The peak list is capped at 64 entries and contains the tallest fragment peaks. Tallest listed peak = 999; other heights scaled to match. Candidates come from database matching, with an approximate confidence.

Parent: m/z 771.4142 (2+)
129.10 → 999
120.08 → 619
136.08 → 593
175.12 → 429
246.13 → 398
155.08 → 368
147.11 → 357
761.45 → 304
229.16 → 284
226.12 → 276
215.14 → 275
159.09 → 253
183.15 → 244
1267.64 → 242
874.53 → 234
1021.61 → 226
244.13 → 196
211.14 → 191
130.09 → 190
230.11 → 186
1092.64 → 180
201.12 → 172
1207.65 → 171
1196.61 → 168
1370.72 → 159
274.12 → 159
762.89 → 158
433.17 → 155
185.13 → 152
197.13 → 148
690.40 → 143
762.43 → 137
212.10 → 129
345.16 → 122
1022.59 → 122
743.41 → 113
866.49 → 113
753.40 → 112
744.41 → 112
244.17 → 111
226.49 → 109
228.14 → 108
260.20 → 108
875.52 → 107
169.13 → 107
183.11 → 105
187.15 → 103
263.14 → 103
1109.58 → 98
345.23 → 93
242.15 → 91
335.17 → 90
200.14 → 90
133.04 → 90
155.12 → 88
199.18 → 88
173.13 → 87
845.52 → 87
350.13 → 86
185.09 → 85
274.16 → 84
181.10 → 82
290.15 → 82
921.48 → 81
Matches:
1. [Carbamyl]-KYDAFIASETLIK [0.50]
2. K[Carbamyl]YDAFIASETLIK [0.40]
Peak labels, assuming the first:
m/z 147.11: y1 +K
m/z 260.20: y2 +I
m/z 690.40: y6
m/z 761.45: y7 +A
m/z 874.53: y8 +I
m/z 1021.61: y9 +F
m/z 1092.64: y10 +A
m/z 1207.65: y11 +D
m/z 1370.72: y12 +Y
m/z 335.17: b2 +[Carbamyl]-KY
m/z 129.10: y1-H2O
m/z 130.09: y1-NH3
m/z 744.41: y7-NH3
m/z 433.17: b3-NH3
m/z 762.89: precursor-NH3²⁺
m/z 350.13: int. YDA
m/z 120.08: imm. F
m/z 136.08: imm. Y

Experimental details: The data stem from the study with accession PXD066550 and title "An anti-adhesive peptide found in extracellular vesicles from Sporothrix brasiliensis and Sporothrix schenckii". organism=Sporothrix sp. The peptides come from proteins digested with trypsin. Recorded with HCD fragmentation (instrument: Orbitrap Exploris 480).